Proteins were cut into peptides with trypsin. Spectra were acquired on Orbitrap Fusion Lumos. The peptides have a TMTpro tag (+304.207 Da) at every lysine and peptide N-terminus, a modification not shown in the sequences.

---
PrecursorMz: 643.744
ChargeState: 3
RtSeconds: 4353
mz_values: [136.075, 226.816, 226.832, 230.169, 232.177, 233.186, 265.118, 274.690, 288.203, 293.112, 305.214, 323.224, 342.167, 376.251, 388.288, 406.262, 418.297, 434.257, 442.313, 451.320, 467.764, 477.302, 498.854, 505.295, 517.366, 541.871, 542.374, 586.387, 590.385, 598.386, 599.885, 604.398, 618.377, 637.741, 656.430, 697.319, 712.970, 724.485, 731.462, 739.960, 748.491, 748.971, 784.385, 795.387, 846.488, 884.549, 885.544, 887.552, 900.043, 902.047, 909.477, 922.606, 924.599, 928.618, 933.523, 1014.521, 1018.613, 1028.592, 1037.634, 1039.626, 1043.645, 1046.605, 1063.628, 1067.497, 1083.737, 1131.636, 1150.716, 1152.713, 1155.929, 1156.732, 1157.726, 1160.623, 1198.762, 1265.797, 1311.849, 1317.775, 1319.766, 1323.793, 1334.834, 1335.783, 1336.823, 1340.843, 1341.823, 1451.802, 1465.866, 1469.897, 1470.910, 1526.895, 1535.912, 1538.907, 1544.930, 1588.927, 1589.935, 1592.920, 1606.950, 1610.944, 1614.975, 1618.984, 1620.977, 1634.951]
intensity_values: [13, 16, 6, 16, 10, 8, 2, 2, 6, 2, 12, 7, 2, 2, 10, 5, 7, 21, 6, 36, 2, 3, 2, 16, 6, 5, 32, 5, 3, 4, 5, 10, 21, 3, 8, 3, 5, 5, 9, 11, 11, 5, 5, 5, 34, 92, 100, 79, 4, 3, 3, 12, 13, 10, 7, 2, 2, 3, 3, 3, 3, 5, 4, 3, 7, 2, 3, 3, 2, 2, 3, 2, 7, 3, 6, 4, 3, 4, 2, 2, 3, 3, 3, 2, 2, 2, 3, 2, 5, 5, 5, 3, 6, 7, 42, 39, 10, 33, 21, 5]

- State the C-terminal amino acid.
  K = lysine.

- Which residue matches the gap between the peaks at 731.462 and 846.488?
  With a residue mass of 115.027, aspartate (D) matches the gap of 115.026.

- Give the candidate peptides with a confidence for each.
  EALLDSLKK
Confidence: 0.99
Next best: -

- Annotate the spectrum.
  {"y1": 451.320, "y2^2+": 442.313, "y3^2+": 498.854, "y4": 1083.737, "y4^2+": 542.374, "y5": 1198.762, "y5^2+": 599.885, "y6": 1311.849, "y6^2+": 656.430, "y7^2+": 712.970, "y8^2+": 748.491, "b1": 434.257, "b2": 505.295, "b3": 618.377, "b4": 731.462, "b5": 846.488, "b6": 933.523, "b7": 1046.605, "b8^2+": 739.960, "b7-18": 1028.592, "a1": 406.262, "a2": 477.302, "a3": 590.385, "a7": 1018.613, "p-18^3+": 637.741, "tag ion": 305.214}

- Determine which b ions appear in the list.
  b1, b2, b3, b4, b5, b6, b7 and b8.

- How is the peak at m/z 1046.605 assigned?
  The annotation at m/z 1046.605 is b7, which stands for the first 7 residues (EALLDSL), charge 1+.